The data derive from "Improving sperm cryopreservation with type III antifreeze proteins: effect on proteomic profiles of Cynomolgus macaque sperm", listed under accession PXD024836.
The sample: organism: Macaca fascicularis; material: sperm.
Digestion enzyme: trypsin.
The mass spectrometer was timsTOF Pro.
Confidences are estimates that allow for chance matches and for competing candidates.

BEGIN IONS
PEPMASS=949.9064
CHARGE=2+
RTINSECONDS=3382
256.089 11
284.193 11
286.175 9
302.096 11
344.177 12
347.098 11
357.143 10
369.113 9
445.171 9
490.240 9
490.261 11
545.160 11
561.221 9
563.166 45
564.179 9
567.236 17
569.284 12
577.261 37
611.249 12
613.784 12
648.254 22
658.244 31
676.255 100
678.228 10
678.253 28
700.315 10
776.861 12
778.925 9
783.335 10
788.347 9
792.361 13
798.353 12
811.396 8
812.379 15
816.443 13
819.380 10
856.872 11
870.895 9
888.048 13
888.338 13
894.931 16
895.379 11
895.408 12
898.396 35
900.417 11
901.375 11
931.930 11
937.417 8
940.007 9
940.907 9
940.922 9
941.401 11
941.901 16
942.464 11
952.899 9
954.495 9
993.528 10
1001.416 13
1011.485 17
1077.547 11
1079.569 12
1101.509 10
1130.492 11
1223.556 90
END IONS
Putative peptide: DAC[Carbamidomethyl]TDLPDISYASWER
How sure: 0.99
Elemental formula: C81H119N21O30S
Calculated monoisotopic mass: 1897.8152 Da
Precursor error: -8.9 ppm
Explained intensity: 47%
Bond coverage: 8 of 15
Measured neutral mass: 1897.798 Da
Order not fixed by the main ion series: D1-A2, T4-D5, P7-D8, S10-A12, W14-R16
Peak annotations: 347.098 = b3 | 490.240 = y3 | 545.160 = b5-H2O | 563.166 = b5 | 577.261 = y4 | 658.244 = b6-H2O | 676.255 = b6 | 776.861 = y13²⁺ | 856.872 = y14²⁺ | 888.338 = b8 | 898.396 = y7 | 940.907 = parent-H2O²⁺ | 941.401 = parent-NH3²⁺ | 941.901 = parent-NH3²⁺ iso1 | 1001.416 = b9 | 1011.485 = y8 | 1223.556 = y10